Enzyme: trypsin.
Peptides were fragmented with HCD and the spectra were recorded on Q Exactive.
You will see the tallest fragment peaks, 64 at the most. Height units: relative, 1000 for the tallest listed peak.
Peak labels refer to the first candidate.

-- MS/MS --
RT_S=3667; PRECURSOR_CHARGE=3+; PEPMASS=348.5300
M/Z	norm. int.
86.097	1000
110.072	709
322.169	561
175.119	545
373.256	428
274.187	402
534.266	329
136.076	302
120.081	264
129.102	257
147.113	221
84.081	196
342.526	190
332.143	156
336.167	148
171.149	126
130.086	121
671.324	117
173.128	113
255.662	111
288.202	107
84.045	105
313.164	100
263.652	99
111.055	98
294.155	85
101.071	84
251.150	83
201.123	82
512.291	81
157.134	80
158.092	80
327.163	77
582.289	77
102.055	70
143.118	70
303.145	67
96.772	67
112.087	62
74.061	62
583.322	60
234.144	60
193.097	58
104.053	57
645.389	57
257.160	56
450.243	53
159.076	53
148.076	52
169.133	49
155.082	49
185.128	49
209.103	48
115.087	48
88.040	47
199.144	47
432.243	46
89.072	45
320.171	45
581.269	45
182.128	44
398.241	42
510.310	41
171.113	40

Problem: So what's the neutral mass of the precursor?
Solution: The neutral mass is 1042.568 Da, from (m/z − 1.00728) × 3.

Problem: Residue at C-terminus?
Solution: Arginine, written R.

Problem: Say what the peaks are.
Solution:
- 175.119: y1 +R
- 274.187: y2 +V
- 373.256: y3 +V
- 510.310: y4 +H
- 255.662: y4(2+)
- 320.171: b2 +YR
- 534.266: b4 +VD
- 671.324: b5 +H
- 336.167: b5(2+)
- 158.092: y1-17
- 257.160: y2-17
- 432.243: y7-17(2+)
- 303.145: b2-17
- 327.163: b5-18(2+)
- 342.526: prec-18(3+)
- 171.149: internal-VV-28
- 199.144: internal-VV
- 88.040: imm D
- 110.072: imm H
- 112.087: imm R-17
- 136.076: imm Y

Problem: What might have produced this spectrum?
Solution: YRVDHVVR
Probability: 99%